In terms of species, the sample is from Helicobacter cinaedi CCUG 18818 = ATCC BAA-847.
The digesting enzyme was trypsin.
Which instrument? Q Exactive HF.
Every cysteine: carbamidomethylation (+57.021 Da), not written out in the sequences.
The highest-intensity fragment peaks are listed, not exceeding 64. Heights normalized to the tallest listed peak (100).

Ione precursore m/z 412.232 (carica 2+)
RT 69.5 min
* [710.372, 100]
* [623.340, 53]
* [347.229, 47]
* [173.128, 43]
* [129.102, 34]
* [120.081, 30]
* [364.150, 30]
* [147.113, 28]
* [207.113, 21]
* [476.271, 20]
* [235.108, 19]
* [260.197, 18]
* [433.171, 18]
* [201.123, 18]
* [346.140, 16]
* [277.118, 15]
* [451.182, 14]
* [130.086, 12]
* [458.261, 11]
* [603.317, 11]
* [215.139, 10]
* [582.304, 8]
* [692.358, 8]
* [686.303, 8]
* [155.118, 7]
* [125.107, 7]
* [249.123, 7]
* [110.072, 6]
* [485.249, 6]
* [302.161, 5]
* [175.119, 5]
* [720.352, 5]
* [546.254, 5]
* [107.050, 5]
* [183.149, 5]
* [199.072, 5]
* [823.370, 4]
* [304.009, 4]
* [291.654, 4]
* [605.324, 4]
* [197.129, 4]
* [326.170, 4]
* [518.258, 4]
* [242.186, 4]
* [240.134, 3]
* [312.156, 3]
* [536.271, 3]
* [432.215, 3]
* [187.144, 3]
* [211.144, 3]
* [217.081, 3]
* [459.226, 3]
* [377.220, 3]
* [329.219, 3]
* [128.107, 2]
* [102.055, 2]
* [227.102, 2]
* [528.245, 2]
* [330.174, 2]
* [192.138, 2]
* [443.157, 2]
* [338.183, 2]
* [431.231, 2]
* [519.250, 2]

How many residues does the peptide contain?
7 residues.

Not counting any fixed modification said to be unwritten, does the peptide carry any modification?
No.

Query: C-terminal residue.
Lysine (K).

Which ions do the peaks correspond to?
- y1, 147.113
- y2, 260.197
- y3, 347.229
- y4, 476.271
- y5, 623.340
- y6, 710.372
- b2, 201.123
- y1-H2O, 129.102
- y1-NH3, 130.086
- y2-H2O, 242.186
- y3-H2O, 329.219
- y4-H2O, 458.261
- y5-H2O, 605.324
- y6-H2O, 692.358
- b4-H2O, 459.226
- b5-H2O, 546.254
- a2, 173.128
- internal ES-H2O, 199.072
- internal SF-CO, 207.113
- internal ES, 217.081
- internal SF, 235.108
- internal FE-CO, 249.123
- internal FE, 277.118
- internal SFE-H2O, 346.140
- internal SFE, 364.150
- internal SFES, 451.182
- imm. E, 102.055
- imm. F, 120.081

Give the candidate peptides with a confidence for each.
- LSFESLK, 99%

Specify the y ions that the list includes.
y1, y2, y3, y4, y5 and y6.

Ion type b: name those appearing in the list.
b2.